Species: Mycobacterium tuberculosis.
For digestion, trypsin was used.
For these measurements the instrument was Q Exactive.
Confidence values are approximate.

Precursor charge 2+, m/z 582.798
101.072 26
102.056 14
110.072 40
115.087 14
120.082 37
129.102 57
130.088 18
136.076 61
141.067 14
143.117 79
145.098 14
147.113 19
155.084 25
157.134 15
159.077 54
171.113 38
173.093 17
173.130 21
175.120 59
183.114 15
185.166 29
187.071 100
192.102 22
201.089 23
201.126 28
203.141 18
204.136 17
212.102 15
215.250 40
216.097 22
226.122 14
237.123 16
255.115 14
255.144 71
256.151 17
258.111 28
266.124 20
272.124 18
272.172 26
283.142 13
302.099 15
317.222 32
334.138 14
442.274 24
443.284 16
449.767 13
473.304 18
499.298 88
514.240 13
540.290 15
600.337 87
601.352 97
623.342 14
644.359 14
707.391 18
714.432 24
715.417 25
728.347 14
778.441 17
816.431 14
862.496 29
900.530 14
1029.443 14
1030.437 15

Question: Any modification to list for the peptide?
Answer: Nope.

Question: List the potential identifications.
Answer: DAAEAAYGVIGK
Confidence: 99%

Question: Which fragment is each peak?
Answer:
147.113: y1+
204.136: y2+
317.222: y3+
473.304: y5+
778.441: y8+
187.071: b2+
258.111: b3+
129.102: y1-H2O+
130.088: y1-NH3+
159.077: a2+
102.056: E immonium
136.076: Y immonium

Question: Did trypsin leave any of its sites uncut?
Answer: It has none.

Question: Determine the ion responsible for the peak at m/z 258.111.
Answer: That peak, m/z 258.111, is b3+: the first 3 residues (DAA), charge 1+.